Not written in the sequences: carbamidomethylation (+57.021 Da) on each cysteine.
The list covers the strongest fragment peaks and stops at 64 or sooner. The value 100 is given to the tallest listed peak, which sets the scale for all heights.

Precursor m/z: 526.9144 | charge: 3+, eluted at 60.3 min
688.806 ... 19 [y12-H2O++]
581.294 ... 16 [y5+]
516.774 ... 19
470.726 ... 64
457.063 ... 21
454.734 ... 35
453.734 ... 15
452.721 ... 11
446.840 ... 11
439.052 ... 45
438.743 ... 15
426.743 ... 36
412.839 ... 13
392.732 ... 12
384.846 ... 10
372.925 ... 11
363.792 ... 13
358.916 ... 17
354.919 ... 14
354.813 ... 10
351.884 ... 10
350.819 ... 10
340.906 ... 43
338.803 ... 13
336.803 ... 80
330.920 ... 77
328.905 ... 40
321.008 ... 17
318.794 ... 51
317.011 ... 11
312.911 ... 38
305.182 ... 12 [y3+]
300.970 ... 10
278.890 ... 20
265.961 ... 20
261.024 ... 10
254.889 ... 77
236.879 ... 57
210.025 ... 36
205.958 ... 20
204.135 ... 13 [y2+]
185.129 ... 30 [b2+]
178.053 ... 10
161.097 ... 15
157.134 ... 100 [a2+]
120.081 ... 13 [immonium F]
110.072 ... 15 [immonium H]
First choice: ALEDHTTTEEFTGK
Chance of being right: 0.90
Alternative assignments: none
Matched intensity: 17%; Bonds covered: 4 of 13; Source protein: Major vault protein (Tc00.1047053508951.70, Q4D3P0); Measured neutral mass: 1577.721 Da

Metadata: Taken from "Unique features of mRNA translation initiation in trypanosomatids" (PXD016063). Species in the dataset: Leishmania tarentolae and Trypanosoma cruzi strain CL Brener. The peptides come from proteins digested with trypsin. Which instrument? Q Exactive.